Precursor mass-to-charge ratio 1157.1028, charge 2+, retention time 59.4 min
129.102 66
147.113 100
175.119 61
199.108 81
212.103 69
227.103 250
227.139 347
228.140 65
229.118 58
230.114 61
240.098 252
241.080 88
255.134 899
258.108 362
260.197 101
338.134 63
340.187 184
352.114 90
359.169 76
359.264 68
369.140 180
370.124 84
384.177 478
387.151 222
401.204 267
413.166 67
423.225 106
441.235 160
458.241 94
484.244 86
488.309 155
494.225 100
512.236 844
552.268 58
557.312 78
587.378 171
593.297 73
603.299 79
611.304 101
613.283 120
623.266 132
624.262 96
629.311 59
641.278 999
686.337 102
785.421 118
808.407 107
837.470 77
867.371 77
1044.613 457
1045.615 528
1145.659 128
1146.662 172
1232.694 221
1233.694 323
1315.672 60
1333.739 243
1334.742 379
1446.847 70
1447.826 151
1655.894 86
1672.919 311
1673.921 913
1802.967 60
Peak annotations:
* 129.102 = y1-H2O+
* 147.113 = y1+
* 199.108 = int TP
* 212.103 = int PN
* 227.103 = int EP
* 227.139 = a2+
* 228.140 = a2+ M+1
* 229.118 = int VE
* 230.114 = int EQ-CO
* 240.098 = int EQ-H2O
* 255.134 = b2+
* 258.108 = int EQ
* 260.197 = y2+
* 340.187 = int PEL
* 359.264 = y3+
* 369.140 = int EEQ-H2O
* 384.177 = b3+
* 387.151 = int EEQ
* 441.235 = int PELT
* 458.241 = int PNFV
* 484.244 = a4+
* 488.309 = y4+
* 494.225 = b4-H2O+
* 512.236 = b4+
* 557.312 = int PNFVV
* 587.378 = y5+
* 613.283 = a5+
* 623.266 = b5-H2O+
* 629.311 = int PELTST
* 641.278 = b5+
* 867.371 = b7+
* 1044.613 = y9+
* 1045.615 = y9+ M+1
* 1145.659 = y10+
* 1146.662 = y10+ M+1
* 1232.694 = y11+
* 1233.694 = y11+ M+1
* 1333.739 = y12+
* 1334.742 = y12+ M+1
* 1655.894 = y15-NH3+
* 1672.919 = y15+
ID: (+26)-VEEQEPELTSTPNFVVEVIK [0.85]
Mods: an acetaldehyde adduct on the N-terminus
Precursor error: +5.3 ppm
Bond coverage: 14 of 19
Source protein: Complement component 1 Q subcomponent-binding protein, mitochondrial (C1QBP, Q07021)
Protein positions: 155-174
Taxon: Homo sapiens
Residues the ladder does not order: V1-E2, P6-E7, P12-V15

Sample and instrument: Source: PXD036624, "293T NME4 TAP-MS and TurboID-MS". Organism: Homo sapiens. The sample: strain: HEK293T; material: cells; treatment: bait: NME4. The digesting enzyme was trypsin. For these measurements the instrument was Q Exactive HF and fragmentation was done by HCD.